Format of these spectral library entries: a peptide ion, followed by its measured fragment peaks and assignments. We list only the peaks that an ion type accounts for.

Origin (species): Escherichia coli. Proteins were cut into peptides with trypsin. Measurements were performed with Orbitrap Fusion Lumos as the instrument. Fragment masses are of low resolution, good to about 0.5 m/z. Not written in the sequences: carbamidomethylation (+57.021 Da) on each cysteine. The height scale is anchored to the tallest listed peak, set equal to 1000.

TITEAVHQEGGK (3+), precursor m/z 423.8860
129.11;376 <y1-H2O+>
147.06;129 <y1+>
186.14;203 <y2-H2O+>
187.16;1000 <a2+>
197.12;116 <b2-H2O+>
215.16;89 <b2+>
261.18;181 <y3+>
308.19;86 <b6++>
328.16;124 <y6++>
372.19;80 <y4-H2O+>
390.20;67 <y4+>
404.19;52 <y8-H2O++>
500.23;82 <y5-H2O+>
505.26;56 <b9++>
518.22;139 <y5+>
655.25;248 <y6+>
656.34;91 <y6+ iso1>
754.33;61 <y7+>
825.42;102 <y8+>
826.53;58 <y8+ iso1>
P(correct): 99%

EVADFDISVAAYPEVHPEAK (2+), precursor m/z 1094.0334
201.11;838 <a2+>
211.08;186 <b2-H2O+>
218.12;455 <y2+>
229.15;423 <b2+>
282.12;304 <b3-H2O+>
347.10;210 <y3+>
415.17;188 <b4+>
444.17;1000 <y4+>
445.20;399 <y4+ iso1>
562.17;153 <b5+>
581.24;330 <y5+>
906.39;485 <y8+>
907.41;192 <y8+ iso1>
1140.44;197 <y10+>
1211.50;131 <y11+>
P(correct): 99%

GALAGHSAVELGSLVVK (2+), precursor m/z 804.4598
147.11;953 <y1+>
242.16;1000 <b3+>
246.15;774 <y2+>
345.11;361 <y3+>
507.22;592 <b6+>
594.22;450 <b7+>
647.21;276 <b8-H2O+>
665.41;456 <b8+>
764.45;460 <b9+>
795.36;350 <prec-H2O++>
893.35;960 <b10+>
894.33;412 <b10+ iso1>
1132.52;666 <b13-H2O+>
1150.52;305 <b13+>
P(correct): 99%

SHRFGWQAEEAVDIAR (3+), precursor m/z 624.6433
157.09;647 <y1-H2O+>
159.10;515 <immonium W>
175.12;1000 <y1+>
197.17;534 <a2+>
225.13;559 <b2+>
246.18;444 <y2+>
359.16;943 <y3+>
450.26;336 <b7++>
474.26;587 <y4+>
644.27;336 <y6+ or y11++>
773.42;459 <y7+>
P(correct): 99%